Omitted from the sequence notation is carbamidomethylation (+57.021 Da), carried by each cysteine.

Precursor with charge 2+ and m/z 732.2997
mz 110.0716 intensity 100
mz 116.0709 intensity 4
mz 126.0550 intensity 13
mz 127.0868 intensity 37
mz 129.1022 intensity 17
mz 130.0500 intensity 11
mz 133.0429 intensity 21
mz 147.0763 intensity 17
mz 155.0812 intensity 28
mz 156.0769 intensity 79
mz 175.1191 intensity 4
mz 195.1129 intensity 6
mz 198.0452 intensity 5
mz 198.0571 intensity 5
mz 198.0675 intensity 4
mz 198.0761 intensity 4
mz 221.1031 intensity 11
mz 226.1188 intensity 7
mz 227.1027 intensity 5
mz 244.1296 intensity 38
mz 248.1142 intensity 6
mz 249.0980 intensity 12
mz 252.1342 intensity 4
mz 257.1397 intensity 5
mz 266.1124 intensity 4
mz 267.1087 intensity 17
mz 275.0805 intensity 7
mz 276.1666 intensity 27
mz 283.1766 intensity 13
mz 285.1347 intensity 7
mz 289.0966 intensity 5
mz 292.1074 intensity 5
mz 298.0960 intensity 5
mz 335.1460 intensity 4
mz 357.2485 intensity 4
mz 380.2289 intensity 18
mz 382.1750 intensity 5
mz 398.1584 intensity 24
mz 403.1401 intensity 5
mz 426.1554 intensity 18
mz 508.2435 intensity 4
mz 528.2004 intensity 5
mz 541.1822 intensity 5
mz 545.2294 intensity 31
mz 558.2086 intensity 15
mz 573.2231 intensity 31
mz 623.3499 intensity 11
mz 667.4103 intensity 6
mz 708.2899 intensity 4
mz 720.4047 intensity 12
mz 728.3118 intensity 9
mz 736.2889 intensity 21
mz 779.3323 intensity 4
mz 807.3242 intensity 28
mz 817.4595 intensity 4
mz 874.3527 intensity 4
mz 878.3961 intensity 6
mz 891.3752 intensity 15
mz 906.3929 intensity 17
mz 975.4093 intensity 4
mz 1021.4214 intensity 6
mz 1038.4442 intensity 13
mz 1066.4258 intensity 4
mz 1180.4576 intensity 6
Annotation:
mz,ion
156.0769,y1 +H
558.2086,y4 +CNQ
728.3118,y6 +AV
891.3752,y7 +Y
1038.4442,y8 +F
289.0966,b3 +AGC
426.1554,b4 +H
573.2231,b5 +F
736.2889,b6 +Y
807.3242,b7 +A
906.3929,b8 +V
1066.4258,b9 +C
1180.4576,b10 +N
267.1087,y2-NH3
541.1822,y4-NH3
874.3527,y7-NH3
1021.4214,y8-NH3
398.1584,a4
545.2294,a5
708.2899,a6
779.3323,a7
878.3961,a8
257.1397,int(HF-CO)
275.0805,int(CN)
285.1347,int(HF)
298.0960,int(CH)
382.1750,int(FYA)
403.1401,int(CNQ)
110.0716,immonium H
133.0429,immonium C(cam)
Possible identities:
- AGCHFYAVCNQH (prob. 0.99)
Elemental formula: C62H86N20O18S2 | Precursor error: -1.5 ppm | Matched intensity: 59% | Backbone bonds with an ion: 9 of 11 | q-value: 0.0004 | Observed mass: 1462.585 Da | Specificity: one end was not made by the enzyme

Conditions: Organism(s): Homo sapiens. Conditions of this sample: material: sputum. Peptides were produced with trypsin as the protease. Acquired on Q Exactive HF.